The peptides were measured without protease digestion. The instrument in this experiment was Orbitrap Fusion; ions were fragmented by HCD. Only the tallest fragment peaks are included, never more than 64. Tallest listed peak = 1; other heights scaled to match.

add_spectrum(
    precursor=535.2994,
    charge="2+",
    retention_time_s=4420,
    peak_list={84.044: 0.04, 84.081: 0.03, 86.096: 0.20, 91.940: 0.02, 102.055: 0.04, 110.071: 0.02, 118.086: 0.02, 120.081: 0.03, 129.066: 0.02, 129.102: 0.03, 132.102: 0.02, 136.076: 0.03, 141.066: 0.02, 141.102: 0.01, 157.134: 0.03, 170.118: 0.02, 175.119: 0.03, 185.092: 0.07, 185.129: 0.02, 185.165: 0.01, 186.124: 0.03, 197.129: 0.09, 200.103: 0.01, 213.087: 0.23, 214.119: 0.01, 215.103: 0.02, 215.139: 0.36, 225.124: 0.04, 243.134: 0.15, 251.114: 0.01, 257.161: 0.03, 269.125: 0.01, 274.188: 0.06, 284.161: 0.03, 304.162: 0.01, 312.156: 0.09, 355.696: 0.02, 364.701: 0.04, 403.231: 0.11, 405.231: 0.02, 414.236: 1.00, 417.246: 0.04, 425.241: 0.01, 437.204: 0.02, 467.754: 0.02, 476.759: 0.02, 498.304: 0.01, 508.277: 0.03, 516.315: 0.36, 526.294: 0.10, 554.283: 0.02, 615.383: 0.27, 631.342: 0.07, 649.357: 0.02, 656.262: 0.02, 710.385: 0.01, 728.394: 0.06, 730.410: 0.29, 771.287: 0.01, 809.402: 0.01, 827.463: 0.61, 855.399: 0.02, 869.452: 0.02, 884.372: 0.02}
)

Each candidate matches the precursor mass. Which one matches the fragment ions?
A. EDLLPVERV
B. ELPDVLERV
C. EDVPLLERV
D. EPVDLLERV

(B)

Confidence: 0.99
Labelled peaks: y1 at 118.086; y2 at 274.188; y3 at 403.231; y4 at 516.315; y5 at 615.383; y6 at 730.410; y7 at 827.463; y7++ at 414.236; b2 at 243.134; b5 at 554.283; b8++ at 476.759; y2-NH3 at 257.161; y4-H2O at 498.304; y7-H2O++ at 405.231; b2-H2O at 225.124; b4-H2O at 437.204; b6-H2O at 649.357; b8-H2O++ at 467.754; a1 at 102.055; a2 at 215.139; parent-H2O++ at 526.294; int. PD-CO at 185.092; int. PD at 213.087; int. DV at 215.103; int. PDV at 312.156; int. LPDV at 425.241; int. PDVLER at 710.385; imm(E-H2O) at 84.044; imm(L/I) at 86.096